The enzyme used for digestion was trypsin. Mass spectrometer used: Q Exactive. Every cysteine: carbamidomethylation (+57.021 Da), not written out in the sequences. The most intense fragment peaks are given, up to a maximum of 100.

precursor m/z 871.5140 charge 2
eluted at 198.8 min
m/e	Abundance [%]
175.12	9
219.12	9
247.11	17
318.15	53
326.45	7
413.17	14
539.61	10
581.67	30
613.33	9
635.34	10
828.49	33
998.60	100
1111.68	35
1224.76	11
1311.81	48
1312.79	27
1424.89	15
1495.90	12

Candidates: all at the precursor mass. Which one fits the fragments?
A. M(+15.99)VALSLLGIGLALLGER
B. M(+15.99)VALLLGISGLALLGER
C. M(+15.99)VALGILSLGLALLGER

(A)
Count the b and y ions that match: 10 for A, 7 for B and 7 for C.

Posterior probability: 99%
Fragment matches:
  175.12 y1
  828.49 y8
  998.60 y10
  1111.68 y11
  1224.76 y12
  1311.81 y13
  1424.89 y14
  1495.90 y15
  247.11 b2
  318.15 b3
  613.33 b6-H2O
  219.12 a2